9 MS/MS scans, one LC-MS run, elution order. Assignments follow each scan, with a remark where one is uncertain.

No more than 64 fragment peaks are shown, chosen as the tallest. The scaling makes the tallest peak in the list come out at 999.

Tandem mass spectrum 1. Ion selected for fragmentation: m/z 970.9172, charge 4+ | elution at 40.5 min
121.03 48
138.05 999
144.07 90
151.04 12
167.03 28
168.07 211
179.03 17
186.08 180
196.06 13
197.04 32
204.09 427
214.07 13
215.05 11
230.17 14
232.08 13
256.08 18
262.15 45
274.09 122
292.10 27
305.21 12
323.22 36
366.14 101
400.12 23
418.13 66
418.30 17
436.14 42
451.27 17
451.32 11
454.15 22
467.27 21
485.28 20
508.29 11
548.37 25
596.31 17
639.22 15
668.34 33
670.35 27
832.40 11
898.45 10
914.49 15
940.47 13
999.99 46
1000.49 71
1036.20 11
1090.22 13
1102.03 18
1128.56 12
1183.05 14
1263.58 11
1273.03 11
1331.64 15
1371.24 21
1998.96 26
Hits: not identified

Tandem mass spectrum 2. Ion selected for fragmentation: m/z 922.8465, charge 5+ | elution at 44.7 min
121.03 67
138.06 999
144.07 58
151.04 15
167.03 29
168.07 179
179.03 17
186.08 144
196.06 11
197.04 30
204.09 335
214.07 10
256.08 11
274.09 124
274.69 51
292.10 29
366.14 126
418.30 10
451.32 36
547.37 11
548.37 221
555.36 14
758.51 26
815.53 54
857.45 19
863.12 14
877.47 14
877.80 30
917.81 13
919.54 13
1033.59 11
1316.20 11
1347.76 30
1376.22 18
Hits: unidentified

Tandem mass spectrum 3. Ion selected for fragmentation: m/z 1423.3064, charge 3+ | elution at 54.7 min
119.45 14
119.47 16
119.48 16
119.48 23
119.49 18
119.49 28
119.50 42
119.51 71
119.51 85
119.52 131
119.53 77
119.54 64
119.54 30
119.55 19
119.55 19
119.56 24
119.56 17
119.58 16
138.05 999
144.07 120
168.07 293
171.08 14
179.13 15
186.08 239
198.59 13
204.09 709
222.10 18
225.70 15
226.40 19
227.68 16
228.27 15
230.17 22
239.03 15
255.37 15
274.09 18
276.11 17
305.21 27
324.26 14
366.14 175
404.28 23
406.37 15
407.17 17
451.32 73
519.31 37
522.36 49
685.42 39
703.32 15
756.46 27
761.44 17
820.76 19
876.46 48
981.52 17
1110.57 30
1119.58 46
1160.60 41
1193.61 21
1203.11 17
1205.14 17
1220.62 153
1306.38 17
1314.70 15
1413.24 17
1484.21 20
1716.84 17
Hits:
* (tmtpro)-VDLEDFEN(HexNAc6Hex5)NTAYAK(tmtpro) isolated at M+2 (prob. 90%)
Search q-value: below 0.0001
Ion assignments: [(138.05, "HexNAc fragment oxonium"), (204.09, "HexNAc oxonium"), (168.07, "HexNAc-2H2O oxonium"), (186.08, "HexNAc-H2O oxonium"), (366.14, "HexHexNAc oxonium"), (1220.62, "Y1^2+"), (144.07, "HexNAc fragment oxonium"), (451.32, "y1"), (522.36, "y2"), (876.46, "b5"), (685.42, "y3"), (519.31, "b2"), (305.21, "whole tag"), (756.46, "y4"), (404.28, "b1"), (1484.21, "Y4^2+"), (761.44, "b4")]

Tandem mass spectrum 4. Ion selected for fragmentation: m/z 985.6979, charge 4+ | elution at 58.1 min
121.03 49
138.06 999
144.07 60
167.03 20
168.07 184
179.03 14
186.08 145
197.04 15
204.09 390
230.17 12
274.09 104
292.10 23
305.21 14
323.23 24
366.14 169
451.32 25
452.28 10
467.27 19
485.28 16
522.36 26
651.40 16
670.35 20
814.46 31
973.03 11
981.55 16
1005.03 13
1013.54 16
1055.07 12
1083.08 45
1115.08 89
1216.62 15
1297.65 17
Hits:
* (tmtpro)-FLN(HexNAc4Hex5NeuAc1)DTM(ox)AVYEAK(tmtpro) (prob. 90%)
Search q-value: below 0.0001
Ion assignments: [(138.06, "HexNAc fragment oxonium"), (204.09, "HexNAc oxonium"), (168.07, "HexNAc-2H2O oxonium"), (366.14, "HexHexNAc oxonium"), (186.08, "HexNAc-H2O oxonium"), (274.09, "NeuAc-H2O oxonium"), (1115.08, "Y1^2+"), (144.07, "HexNAc fragment oxonium"), (814.46, "y4"), (522.36, "y2"), (451.32, "y1"), (292.10, "NeuAc oxonium"), (1297.65, "Y3^2+"), (1013.54, "Y0^2+"), (651.40, "y3"), (1216.62, "Y2^2+"), (305.21, "whole tag"), (452.28, "b1")]

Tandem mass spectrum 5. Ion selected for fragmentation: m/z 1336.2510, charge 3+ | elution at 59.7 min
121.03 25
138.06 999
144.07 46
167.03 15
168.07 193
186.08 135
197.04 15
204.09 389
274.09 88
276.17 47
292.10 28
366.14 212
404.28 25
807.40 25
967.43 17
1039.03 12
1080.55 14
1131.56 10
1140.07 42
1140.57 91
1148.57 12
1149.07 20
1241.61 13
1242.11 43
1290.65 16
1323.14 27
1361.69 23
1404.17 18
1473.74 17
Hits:
* (tmtpro)-VC(cam)QDC(cam)PLLAPLNDTR with an N-glycan of about 1931 Da, composition not settled (prob. 90%)
Ion assignments: [(138.06, "HexNAc fragment oxonium"), (204.09, "HexNAc oxonium"), (366.14, "HexHexNAc oxonium"), (168.07, "HexNAc-2H2O oxonium"), (186.08, "HexNAc-H2O oxonium"), (1140.57, "Y1^2+ 13C"), (276.17, "y2"), (144.07, "HexNAc fragment oxonium"), (1140.07, "Y1^2+"), (404.28, "b1"), (807.40, "b4"), (1361.69, "b9"), (967.43, "b5"), (1290.65, "b8"), (1241.61, "Y2^2+")]

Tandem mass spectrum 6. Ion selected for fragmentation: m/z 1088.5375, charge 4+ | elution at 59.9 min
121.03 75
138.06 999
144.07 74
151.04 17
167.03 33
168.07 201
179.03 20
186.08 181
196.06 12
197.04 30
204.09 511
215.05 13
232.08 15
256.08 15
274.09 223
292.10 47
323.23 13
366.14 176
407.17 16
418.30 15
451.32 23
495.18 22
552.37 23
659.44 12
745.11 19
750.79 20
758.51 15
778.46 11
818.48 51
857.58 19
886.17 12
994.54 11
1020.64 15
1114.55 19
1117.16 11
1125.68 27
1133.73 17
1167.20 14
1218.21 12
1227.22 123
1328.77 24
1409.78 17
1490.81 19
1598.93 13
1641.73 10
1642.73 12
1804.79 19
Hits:
* (tmtpro)-LLQVVYLHSNNITK(tmtpro), glycosylated (about 2101 Da of glycan, composition uncertain) (prob. 90%)
Ion assignments: [(138.06, "HexNAc fragment oxonium"), (204.09, "HexNAc oxonium"), (274.09, "NeuAc-H2O oxonium"), (168.07, "HexNAc-2H2O oxonium"), (186.08, "HexNAc-H2O oxonium"), (366.14, "HexHexNAc oxonium"), (1227.22, "Y1^2+"), (144.07, "HexNAc fragment oxonium"), (818.48, "Y1^3+"), (292.10, "NeuAc oxonium"), (1125.68, "Y0^2+"), (451.32, "y1"), (552.37, "y2"), (750.79, "Y0^3+"), (1490.81, "Y4^2+"), (857.58, "b5"), (1409.78, "Y3^2+"), (1133.73, "b7"), (758.51, "b4"), (418.30, "b1"), (1020.64, "b6"), (659.44, "b3"), (886.17, "Y2^3+")]

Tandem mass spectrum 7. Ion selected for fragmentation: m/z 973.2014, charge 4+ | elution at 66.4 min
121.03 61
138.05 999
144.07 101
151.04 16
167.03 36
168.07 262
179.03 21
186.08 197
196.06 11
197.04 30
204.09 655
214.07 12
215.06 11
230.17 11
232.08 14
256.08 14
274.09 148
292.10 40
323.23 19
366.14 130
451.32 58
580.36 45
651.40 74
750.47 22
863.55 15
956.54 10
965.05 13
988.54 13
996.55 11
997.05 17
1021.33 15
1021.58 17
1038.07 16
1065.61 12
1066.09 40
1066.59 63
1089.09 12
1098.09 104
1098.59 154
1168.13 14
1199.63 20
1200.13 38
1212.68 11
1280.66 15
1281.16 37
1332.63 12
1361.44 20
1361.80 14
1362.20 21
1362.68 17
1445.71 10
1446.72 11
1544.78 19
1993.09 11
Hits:
* (tmtpro)-NM(ox)TLFSDLVAEK(tmtpro), glycosylated (about 1898 Da of glycan, composition uncertain) (prob. 90%)
Ion assignments: [(138.05, "HexNAc fragment oxonium"), (204.09, "HexNAc oxonium"), (168.07, "HexNAc-2H2O oxonium"), (186.08, "HexNAc-H2O oxonium"), (1098.59, "Y1^2+ 13C"), (274.09, "NeuAc-H2O oxonium"), (366.14, "HexHexNAc oxonium"), (1098.09, "Y1^2+"), (144.07, "HexNAc fragment oxonium"), (651.40, "y3"), (451.32, "y1"), (580.36, "y2"), (292.10, "NeuAc oxonium"), (1200.13, "Y2^2+ 13C"), (1281.16, "Y3^2+ 13C"), (750.47, "y4"), (1199.63, "Y2^2+"), (997.05, "Y0^2+ 13C"), (863.55, "y5"), (1280.66, "Y3^2+"), (1065.61, "y7"), (996.55, "Y0^2+"), (1212.68, "y8")]

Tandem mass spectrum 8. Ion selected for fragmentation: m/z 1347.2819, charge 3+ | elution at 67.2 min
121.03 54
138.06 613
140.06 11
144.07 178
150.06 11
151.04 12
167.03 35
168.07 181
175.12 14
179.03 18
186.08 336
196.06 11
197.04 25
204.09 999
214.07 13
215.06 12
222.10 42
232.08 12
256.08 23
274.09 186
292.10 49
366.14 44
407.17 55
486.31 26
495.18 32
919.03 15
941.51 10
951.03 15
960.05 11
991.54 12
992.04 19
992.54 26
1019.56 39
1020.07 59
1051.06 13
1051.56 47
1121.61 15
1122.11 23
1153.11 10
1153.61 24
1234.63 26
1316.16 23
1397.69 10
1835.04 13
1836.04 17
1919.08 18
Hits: unidentified

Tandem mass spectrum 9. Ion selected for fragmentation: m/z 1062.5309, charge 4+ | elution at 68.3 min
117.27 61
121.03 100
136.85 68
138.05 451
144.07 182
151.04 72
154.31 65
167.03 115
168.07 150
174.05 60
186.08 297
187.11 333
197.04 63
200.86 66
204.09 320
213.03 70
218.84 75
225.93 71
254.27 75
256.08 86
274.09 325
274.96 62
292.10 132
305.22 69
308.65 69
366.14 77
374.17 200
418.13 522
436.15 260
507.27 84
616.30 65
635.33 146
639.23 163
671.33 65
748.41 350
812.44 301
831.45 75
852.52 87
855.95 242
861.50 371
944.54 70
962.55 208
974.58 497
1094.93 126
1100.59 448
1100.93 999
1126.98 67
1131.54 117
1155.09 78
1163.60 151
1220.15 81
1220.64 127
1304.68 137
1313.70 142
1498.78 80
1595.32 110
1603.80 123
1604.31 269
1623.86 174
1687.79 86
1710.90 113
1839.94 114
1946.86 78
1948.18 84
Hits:
* (tmtpro)-SDQLILPFELESPNVATSSDSGTRK(tmtpro) and O-linked sugar of composition HexNAc1Hex1NeuAc2 (+947.323 Da), position not fixed by the fragments (prob. 90%)
Ion assignments: [(1100.93, "Y0^3+ 13C"), (974.58, "b6"), (138.05, "HexNAc fragment oxonium"), (1100.59, "Y0^3+"), (861.50, "b5"), (748.41, "b4"), (274.09, "NeuAc-H2O oxonium"), (204.09, "HexNAc oxonium"), (812.44, "y13^2+"), (186.08, "HexNAc-H2O oxonium"), (855.95, "y14^2+"), (374.17, "int. PFE"), (144.07, "HexNAc fragment oxonium"), (1623.86, "y13"), (1163.60, "y19^2+"), (168.07, "HexNAc-2H2O oxonium"), (635.33, "b3"), (1313.70, "y10"), (292.10, "NeuAc oxonium"), (1839.94, "y15"), (1710.90, "y14"), (852.52, "y5"), (507.27, "b2"), (1220.15, "y20^2+"), (1155.09, "y19-17^2+"), (366.14, "HexHexNAc oxonium"), (305.22, "whole tag"), (616.30, "int. PFELE")]

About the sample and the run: Species: Homo sapiens. Guanidine HCl extracts of valve leaflets; reduction, alkylation, trypsin/LysC digestion, C18 cleanup, TMTpro 16plex labelling, HILIC-Z glycopeptide enrichment into 16 fractions; nanoLC C18 on Orbitrap Ascend with HCD-alt-EThcD. Sample details: material: aortic valve leaflet; extract: guanidine HCl extract, glycopeptide enriched (HILIC-Z); multiplexed groups: control valve, noncalcified and calcified regions of diseased valve, pooled reference. Protease for the digest: trypsin. The instrument was Orbitrap Ascend, and the fragmentation method was HCD.